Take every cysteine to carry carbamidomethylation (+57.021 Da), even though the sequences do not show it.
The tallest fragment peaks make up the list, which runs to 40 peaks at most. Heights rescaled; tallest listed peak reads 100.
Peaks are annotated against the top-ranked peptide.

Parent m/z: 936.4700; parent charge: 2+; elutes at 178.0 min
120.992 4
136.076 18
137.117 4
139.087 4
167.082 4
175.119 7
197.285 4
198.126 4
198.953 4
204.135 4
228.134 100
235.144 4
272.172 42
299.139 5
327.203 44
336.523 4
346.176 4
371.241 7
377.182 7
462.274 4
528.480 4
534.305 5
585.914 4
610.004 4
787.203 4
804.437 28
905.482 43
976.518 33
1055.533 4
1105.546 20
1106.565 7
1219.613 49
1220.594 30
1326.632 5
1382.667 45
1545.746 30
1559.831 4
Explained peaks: 175.119 -> y(1), 272.172 -> y(2), 371.241 -> y(3), 534.305 -> y(4), 905.482 -> y(8), 976.518 -> y(9), 1219.613 -> y(11), 1382.667 -> y(12), 1545.746 -> y(13), 228.134 -> b(2), 327.203 -> b(3), 377.182 -> int. NVY, 136.076 -> imm(Y)
Likeliest peptide: INVYYNEAAGN[Deamidated]KYVPR - high
Formula: C85H126N22O26 | Precursor mass error: +2.2 ppm | Explained intensity: 72% | Protein match: Tubulin beta-2A chain (TUBB2A, Q13885) | Taxon: Homo sapiens

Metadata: Species of origin: Homo sapiens. Sample details: material: formalin-fixed paraffin-embedded tumor tissue; clinical group: diffuse large B-cell lymphoma; mixed: patient tumor and super-SILAC cell line standard; extract: tryptic peptides, strong anion exchange fractionation. Proteins were digested with trypsin. MS2 fragmentation method: HCD.